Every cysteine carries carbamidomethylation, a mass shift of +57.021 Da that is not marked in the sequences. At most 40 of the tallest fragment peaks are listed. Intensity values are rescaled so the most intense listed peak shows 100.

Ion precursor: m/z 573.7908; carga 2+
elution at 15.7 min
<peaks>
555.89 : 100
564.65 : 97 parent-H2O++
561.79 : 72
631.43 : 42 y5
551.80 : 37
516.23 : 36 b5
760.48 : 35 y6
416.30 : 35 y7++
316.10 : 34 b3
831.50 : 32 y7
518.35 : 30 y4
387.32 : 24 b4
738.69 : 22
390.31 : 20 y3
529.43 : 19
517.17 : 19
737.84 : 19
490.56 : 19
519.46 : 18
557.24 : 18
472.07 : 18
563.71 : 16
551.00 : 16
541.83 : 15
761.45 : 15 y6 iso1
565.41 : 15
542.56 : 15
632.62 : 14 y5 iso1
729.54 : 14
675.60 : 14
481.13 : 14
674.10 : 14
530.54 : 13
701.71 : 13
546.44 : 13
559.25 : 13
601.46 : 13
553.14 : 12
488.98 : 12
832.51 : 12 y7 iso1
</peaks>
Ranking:
1. [Formyl]-SAEAELQSKR: likely

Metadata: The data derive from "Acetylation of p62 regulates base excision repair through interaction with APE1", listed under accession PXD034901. This sample is of Homo sapiens origin. Sample details: material: cells; genotype: Flag-p62 K264Q (acetylation-mimic) expression; treatment: pull-down bait Flag-p62-K264Q; extract: Flag-M2 affinity purification. Enzymatic digestion was performed using trypsin. Mass spectrometer: LTQ Orbitrap Elite. Fragmentation method: CID. Fragment m/z values are accurate only to about 0.5.